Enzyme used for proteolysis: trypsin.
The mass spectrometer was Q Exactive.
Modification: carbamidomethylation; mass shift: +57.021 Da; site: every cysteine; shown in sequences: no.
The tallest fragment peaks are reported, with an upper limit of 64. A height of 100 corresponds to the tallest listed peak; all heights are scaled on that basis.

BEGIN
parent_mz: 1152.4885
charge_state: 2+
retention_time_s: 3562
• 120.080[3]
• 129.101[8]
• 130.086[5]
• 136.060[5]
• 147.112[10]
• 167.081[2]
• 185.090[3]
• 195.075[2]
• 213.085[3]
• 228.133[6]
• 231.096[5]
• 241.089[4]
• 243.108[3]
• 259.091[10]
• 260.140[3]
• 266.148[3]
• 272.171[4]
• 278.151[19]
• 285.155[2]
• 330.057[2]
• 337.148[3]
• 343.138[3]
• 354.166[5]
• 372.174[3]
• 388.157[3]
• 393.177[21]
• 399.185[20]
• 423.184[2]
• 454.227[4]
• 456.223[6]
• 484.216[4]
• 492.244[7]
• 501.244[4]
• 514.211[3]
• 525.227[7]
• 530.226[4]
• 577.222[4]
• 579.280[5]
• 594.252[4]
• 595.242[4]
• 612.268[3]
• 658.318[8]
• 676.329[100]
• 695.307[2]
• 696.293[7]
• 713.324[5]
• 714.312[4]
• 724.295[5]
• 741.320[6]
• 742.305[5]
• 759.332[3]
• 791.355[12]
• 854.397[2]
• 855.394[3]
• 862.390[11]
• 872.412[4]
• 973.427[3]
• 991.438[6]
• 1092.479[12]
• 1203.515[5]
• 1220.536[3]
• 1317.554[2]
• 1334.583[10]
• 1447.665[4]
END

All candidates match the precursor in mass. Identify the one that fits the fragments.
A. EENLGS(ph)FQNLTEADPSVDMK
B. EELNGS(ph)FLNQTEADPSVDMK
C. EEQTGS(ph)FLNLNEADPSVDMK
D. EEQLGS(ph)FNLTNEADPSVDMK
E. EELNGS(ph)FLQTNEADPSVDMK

Choose B, EELNGS(ph)FLNQTEADPSVDMK. Per candidate, the matched b and y ions number 12 for A, 15 for B, 10 for C, 10 for D and 13 for E.

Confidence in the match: very high
Assignments: 147.112 y1+ +K | 278.151 y2+ +M | 393.177 y3+ +D | 492.244 y4+ +V | 579.280 y5+ +S | 676.329 y6+ +P | 791.355 y7+ +D | 862.390 y8+ +A | 991.438 y9+ +E | 1092.479 y10+ +T | 1220.536 y11+ +Q | 1334.583 y12+ +N | 1447.665 y13+ +L | 259.091 b2+ +EE | 372.174 b3+ +L | 129.101 y1-H2O+ | 130.086 y1-NH3+ | 260.140 y2-H2O+ | 658.318 y6-H2O+ | 973.427 y9-H2O+ | 1203.515 y11-NH3+ | 1317.554 y12-NH3+ | 354.166 b3-H2O+ | 525.227 b5-H2O+ | 759.332 b7-H3PO4+ | 872.412 b8-H3PO4+ | 231.096 a2+ | 167.081 int PS-H2O | 185.090 int PS | 213.085 int DP | 228.133 int LN | 243.108 int NQ | 285.155 int LNG | 399.185 int DPSV | 530.226 int PSVDM | 120.080 imm. F